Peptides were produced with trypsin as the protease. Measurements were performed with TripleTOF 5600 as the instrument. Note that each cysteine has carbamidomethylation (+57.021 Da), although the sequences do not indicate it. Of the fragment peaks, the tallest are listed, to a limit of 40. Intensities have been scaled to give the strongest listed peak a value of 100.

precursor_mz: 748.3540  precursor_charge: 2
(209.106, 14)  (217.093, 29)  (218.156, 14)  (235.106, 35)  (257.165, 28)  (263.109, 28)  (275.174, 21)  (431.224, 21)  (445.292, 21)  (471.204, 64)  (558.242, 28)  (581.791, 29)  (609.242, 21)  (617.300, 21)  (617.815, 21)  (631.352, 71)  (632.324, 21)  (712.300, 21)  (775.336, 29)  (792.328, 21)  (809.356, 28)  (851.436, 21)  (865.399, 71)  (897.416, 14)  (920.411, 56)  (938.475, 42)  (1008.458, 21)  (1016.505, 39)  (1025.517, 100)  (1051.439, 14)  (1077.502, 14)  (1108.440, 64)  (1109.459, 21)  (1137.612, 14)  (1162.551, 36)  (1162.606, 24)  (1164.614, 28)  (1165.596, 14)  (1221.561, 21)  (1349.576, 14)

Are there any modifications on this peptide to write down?
No, none to report.

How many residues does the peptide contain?
It contains 13 residues.

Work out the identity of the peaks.
275.17 y2 +QK
851.44 y7
938.48 y8 +S
1025.52 y9 +S
1162.55 y10 +H
581.79 y10^2
617.30 y11^2 +A
471.20 b4
792.33 b7 +SSF
1051.44 b9 +QM
1108.44 b10 +G
1349.58 b12 +LQ
235.11 a2

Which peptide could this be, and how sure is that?
DFAHSSFQMGLQK
Match confidence: 0.99

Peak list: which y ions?
y2, y7, y8, y9, y10 and y11.

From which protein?
Isocitrate dehydrogenase [NADP] (A0A8C7R947), residues 213 to 225 (shared; other genes: 6).

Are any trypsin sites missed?
None.